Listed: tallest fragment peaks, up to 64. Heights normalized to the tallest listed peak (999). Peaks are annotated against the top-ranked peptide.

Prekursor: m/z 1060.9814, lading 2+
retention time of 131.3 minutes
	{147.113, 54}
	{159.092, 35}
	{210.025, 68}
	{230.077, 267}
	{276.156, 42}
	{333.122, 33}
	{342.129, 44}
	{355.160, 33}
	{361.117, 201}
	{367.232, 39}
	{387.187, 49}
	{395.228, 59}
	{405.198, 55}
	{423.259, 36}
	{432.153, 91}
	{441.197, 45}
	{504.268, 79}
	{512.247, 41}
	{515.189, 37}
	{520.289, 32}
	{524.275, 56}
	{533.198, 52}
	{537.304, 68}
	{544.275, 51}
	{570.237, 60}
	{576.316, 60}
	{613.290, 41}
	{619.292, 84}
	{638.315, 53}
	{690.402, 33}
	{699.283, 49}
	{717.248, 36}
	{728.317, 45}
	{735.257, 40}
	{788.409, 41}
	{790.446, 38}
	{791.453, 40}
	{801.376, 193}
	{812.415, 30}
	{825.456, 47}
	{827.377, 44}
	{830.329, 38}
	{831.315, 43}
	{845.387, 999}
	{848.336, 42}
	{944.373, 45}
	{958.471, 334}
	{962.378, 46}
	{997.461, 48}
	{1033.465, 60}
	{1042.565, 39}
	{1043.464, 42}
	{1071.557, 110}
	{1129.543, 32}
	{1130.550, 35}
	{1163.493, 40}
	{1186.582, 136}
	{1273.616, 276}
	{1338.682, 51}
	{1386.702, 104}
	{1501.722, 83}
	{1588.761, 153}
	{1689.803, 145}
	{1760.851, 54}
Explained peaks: 147.11 is y1 +K, 276.16 is y2 +E, 405.20 is y3 +E, 504.27 is y4 +V, 619.29 is y5 +D, 845.39 is y7 +PE, 958.47 is y8 +L, 1071.56 is y9 +I, 1186.58 is y10 +D, 1273.62 is y11 +S, 1386.70 is y12 +L, 1501.72 is y13 +D, 1588.76 is y14 +S, 1689.80 is y15 +T, 1760.85 is y16 +A, 230.08 is b2 +DN, 361.12 is b3 +M, 432.15 is b4 +A, 533.20 is b5 +T, 735.26 is b7 +SD, 848.34 is b8 +L, 1163.49 is b11 +SDI, 387.19 is y3-H2O, 827.38 is y7-H2O, 515.19 is b5-H2O, 717.25 is b7-H2O, 830.33 is b8-H2O, 831.32 is b8-NH3, 333.12 is a3, 342.13 is PED internal, 441.20 is PEDV internal, 570.24 is PEDVE internal, 699.28 is PEDVEE internal
Top hit: DNMATSDLSDILPEDVEEK (confident)
PTMs: none | Formula: C87H141N21O38S | Calculated mass: 2119.9467 Da | Error: +0.7 ppm | Cleavages seen: 16 of 18 | Precursor neutral mass: 2119.948 Da

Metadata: Sample from Drosophila melanogaster. The sample: material: whole larvae lysate; extract: anti-Myc immunoprecipitation. Proteolytic enzyme: trypsin. Data were collected on Q Exactive.